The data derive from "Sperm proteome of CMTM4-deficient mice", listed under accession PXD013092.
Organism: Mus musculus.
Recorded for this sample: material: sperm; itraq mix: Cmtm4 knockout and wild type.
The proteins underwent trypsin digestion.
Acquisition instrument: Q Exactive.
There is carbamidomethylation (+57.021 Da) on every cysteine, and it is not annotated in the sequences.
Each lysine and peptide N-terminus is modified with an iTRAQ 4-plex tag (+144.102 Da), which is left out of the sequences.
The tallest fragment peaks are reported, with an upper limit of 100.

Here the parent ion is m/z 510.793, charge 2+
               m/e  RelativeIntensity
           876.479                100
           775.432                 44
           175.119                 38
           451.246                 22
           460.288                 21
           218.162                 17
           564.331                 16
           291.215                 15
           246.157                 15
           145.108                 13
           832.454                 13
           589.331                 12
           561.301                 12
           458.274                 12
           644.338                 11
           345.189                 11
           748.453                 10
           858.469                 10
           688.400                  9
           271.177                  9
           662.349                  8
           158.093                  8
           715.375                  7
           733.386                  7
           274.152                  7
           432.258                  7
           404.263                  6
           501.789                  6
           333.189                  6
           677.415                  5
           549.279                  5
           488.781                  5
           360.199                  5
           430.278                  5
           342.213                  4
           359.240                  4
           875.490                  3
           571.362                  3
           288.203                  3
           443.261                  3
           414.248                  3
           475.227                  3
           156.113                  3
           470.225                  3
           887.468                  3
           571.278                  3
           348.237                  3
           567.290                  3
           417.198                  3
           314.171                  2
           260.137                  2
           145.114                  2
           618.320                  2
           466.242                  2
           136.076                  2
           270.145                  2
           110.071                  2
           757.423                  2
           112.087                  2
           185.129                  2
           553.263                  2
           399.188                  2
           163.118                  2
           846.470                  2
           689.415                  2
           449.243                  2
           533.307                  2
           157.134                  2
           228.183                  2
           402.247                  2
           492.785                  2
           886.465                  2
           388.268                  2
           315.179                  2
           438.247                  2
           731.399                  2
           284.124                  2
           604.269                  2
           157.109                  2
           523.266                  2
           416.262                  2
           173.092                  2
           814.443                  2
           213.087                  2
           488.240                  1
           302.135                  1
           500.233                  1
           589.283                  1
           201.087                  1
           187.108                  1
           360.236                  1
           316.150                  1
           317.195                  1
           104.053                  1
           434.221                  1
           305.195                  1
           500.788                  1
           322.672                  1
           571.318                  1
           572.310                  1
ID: TSVETALR
Certainty: high
Elemental formula: C40[13C]3H77N12[15N]O15; Monoisotopic mass: 1019.5733 Da; Intensity explained: 48%; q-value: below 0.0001; Species: Mus musculus; Residues whose order the peaks leave open: none
Fragment ions: 112.09 = imm R-NH3, 145.11 = tag ion, 157.11 = y1-H2O, 157.13 = int(AL-CO), 158.09 = y1-NH3, 173.09 = int(TA), 175.12 = y1, 185.13 = int(AL), 187.11 = int(SV), 218.16 = a1, 246.16 = b1, 271.18 = y2-NH3, 284.12 = int(ETA-H2O), 288.20 = y2, 302.14 = int(ETA), 305.20 = a2, 315.18 = b2-H2O, 316.15 = int(SVE), 333.19 = b2, 342.21 = y3-NH3, 359.24 = y3, 404.26 = a3, 414.25 = b3-H2O, 417.20 = int(SVET), 432.26 = b3, 443.26 = y4-NH3, 460.29 = y4, 501.79 = p-H2O^2, 533.31 = a4, 561.30 = b4, 571.32 = y5-H2O, 572.31 = y5-NH3, 589.33 = y5, 644.34 = b5-H2O, 662.35 = b5, 688.40 = y6, 715.38 = b6-H2O, 733.39 = b6, 757.42 = y7-H2O, 775.43 = y7, 846.47 = b7